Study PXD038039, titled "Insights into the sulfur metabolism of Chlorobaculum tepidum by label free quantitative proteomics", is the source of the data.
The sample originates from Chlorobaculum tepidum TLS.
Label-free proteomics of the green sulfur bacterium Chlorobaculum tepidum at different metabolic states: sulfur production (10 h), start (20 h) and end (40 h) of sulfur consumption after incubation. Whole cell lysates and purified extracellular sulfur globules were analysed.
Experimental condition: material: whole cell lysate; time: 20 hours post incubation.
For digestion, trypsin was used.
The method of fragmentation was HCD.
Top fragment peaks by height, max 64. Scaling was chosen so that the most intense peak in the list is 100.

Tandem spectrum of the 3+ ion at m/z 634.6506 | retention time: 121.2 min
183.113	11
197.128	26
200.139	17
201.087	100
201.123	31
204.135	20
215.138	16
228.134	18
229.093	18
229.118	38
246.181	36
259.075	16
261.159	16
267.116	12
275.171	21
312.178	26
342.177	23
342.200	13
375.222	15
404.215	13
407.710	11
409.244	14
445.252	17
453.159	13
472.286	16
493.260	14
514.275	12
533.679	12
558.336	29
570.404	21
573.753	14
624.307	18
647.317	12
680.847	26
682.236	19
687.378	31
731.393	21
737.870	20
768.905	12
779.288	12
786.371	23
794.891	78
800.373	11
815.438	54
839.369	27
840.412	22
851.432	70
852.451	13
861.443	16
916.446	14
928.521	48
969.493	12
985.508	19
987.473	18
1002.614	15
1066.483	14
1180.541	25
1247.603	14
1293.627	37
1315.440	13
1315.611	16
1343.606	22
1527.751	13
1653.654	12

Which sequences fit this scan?
AEINNLFDREYQYVK - 99%

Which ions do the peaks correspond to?
201.087 [b2], 246.181 [y2], 342.177 [y5-NH3++], 409.244 [y3], 493.260 [y7++], 624.307 [y9++], 680.847 [y10++], 737.870 [y11++], 786.371 [y12-NH3++], 794.891 [y12++], 851.432 [y13++], 985.508 [y7], 1247.603 [y9]
Apparently also in the isolation window: EM[+15.9949]EEFPPYELDVEAGK/3 at m/z 633.62, with 204.135 [y2], 275.171 [y3], 404.215 [y4], 682.236 [b5], 731.393 [y7], 779.288 [b6]